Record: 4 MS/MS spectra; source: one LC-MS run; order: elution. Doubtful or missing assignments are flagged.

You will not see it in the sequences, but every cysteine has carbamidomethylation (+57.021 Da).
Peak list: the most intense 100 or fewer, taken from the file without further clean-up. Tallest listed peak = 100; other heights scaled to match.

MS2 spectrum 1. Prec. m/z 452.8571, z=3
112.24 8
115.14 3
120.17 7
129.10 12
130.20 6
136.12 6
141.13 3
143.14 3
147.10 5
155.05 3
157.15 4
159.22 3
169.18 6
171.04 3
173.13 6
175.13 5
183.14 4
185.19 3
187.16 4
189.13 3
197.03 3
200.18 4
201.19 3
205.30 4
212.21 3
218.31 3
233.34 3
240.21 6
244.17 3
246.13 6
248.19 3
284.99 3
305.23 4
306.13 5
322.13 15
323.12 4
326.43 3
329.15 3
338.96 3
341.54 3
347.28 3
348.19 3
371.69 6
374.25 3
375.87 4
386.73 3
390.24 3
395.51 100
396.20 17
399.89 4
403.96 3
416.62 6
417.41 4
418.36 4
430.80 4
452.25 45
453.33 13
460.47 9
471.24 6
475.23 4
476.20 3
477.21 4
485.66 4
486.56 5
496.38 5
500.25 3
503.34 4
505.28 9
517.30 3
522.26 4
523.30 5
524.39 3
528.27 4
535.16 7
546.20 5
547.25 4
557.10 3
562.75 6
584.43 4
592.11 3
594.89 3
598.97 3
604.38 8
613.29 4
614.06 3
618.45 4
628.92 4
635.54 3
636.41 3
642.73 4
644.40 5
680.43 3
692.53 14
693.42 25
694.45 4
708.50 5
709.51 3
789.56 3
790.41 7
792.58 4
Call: unassigned

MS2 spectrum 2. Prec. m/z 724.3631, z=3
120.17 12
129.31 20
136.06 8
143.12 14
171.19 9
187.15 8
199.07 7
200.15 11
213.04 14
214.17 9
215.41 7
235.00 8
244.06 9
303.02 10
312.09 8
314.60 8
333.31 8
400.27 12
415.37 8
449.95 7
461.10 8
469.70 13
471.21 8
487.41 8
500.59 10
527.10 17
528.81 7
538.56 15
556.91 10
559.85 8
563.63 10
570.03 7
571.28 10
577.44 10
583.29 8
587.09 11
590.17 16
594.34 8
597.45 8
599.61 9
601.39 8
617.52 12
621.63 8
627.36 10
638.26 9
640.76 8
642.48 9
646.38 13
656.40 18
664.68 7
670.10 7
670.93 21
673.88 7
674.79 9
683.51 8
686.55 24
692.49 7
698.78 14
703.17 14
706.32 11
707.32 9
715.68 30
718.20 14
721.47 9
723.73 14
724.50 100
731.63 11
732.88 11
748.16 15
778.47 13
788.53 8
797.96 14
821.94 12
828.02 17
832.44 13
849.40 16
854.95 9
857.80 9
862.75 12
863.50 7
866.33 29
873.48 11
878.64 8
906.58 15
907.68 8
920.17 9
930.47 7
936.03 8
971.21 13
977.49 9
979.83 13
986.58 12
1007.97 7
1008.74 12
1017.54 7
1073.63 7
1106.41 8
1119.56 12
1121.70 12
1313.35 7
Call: unidentified

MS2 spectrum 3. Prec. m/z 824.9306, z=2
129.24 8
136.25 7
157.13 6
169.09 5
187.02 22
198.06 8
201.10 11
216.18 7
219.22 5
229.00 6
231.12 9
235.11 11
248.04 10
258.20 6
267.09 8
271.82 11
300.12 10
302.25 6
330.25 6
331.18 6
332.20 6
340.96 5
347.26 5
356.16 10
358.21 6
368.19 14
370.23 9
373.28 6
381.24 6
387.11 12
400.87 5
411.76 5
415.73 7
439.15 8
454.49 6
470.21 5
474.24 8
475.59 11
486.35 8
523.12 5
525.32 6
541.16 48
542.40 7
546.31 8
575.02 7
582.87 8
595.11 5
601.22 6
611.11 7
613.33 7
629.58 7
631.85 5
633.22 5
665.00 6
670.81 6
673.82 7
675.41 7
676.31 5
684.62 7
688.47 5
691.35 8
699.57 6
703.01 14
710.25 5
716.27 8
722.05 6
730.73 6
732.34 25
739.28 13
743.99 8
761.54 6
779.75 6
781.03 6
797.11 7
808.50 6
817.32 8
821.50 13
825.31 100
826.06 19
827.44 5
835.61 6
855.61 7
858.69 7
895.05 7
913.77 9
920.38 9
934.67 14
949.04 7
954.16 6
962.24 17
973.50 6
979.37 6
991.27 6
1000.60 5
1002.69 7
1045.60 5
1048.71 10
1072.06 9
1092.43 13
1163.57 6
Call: DALSVDDMDLKVVTK
Chance of being right: 0.75
Marked peaks:
m/z 248.04: y2+
m/z 347.26: y3+
m/z 1163.57: y10+
m/z 675.41: y12++
m/z 732.34: y13++
m/z 187.02: b2+
m/z 300.12: b3+
m/z 387.11: b4+
m/z 486.35: b5+
m/z 601.22: b6+
m/z 716.27: b7+
m/z 962.24: b9+
m/z 231.12: y2-NH3+
m/z 169.09: b2-H2O+

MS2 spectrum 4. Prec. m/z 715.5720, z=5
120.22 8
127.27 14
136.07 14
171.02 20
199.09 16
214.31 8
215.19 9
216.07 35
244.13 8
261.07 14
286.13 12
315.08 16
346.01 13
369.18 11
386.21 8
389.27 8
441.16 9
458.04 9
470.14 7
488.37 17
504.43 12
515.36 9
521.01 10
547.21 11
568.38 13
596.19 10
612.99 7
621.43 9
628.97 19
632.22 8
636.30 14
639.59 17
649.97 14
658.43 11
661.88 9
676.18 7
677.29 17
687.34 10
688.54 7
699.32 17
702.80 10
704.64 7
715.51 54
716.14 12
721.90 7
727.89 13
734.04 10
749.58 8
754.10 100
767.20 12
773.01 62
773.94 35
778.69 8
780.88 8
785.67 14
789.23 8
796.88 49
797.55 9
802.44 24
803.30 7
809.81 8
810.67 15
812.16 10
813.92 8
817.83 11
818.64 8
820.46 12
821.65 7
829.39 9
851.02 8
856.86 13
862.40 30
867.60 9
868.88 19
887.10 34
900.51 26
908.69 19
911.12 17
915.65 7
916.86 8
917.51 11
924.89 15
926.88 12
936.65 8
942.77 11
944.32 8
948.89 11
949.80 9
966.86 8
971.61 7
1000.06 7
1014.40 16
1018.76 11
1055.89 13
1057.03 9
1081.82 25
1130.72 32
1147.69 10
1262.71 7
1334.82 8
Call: no confident match

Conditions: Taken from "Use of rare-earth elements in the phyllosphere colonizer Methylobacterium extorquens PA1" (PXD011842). Taxonomy: Methylorubrum extorquens PA1. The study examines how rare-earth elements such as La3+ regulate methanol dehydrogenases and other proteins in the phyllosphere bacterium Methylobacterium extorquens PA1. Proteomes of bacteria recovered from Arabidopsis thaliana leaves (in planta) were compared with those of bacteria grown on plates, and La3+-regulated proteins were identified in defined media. Experimental condition: strain: PA1; material: bacterial cells. Proteolysis: trypsin. Instrument: Orbitrap Fusion, HCD. Fragments were measured at unit resolution, so match them within 0.5 m/z.